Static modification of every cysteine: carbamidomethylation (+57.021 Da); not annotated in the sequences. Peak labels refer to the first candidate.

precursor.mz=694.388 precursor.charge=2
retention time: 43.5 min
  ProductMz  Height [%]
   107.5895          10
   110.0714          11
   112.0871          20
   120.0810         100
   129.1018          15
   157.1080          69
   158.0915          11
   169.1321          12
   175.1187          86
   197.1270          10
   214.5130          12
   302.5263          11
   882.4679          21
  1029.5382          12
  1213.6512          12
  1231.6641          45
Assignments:
175.1187: y1 +R
1231.6641: y11
882.4679: b8
1029.5382: b9 +F
1213.6512: b11 +LA
157.1080: y1-H2O
158.0915: y1-NH3
169.1321: int PV-CO
197.1270: int PV
112.0871: immonium R-NH3
120.0810: immonium F
Likeliest peptide: RPVVTEAEFLAR, probability 0.90
Modified residues: none
Matched intensity: 87%
Measured neutral mass: 1386.761 Da

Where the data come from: The sample comes from Microbacterium sp. Sample details: strain: HG3. enzyme=trypsin. Data were collected on Q Exactive HF.